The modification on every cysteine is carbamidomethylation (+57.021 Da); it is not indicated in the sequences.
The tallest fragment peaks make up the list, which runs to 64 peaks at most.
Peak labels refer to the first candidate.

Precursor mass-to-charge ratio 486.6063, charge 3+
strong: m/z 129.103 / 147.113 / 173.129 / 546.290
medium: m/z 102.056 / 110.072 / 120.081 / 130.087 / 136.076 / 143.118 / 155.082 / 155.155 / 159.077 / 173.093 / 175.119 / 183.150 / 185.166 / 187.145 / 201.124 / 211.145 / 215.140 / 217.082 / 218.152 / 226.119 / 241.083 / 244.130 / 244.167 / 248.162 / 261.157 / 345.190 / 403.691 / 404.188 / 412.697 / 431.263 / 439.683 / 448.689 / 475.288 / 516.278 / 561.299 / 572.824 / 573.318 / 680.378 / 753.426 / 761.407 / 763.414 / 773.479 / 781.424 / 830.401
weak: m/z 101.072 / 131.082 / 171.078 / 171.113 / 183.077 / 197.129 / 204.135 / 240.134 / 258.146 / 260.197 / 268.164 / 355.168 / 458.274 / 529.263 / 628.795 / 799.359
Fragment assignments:
147.11: y1 +K
261.16: y2 +N
131.08: y2^2
431.26: y4 +GL
546.29: y5 +N(+0.98)
516.28: y9^2
572.82: y10^2 +L
129.10: y1-H2O
130.09: y1-NH3
244.13: y2-NH3
529.26: y5-NH3
183.08: b2-H2O
680.38: b6-H2O
781.42: b7-H2O
102.06: a1
173.09: a2
Likeliest peptide: EALLRDTIN(+0.98)GLNK
Conf.: 99%
Mods: deamidation on N9 | Chemical formula: C62H108N18O22 | Calculated monoisotopic mass: 1456.7886 Da | Error: +5.8 ppm | Explained intensity: 41% | Backbone bonds with an ion: 6 of 12 | Protein match: Peptide-N(4)-(N-acetyl-beta-glucosaminyl)asparagine amidase (NGLY1, Q96IV0) | Location: 407-419

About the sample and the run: Sample from Homo sapiens. Experimental condition: method: Q Exactive, LC-MS/MS. Proteolysis was carried out with trypsin. Fragment ions were generated by HCD.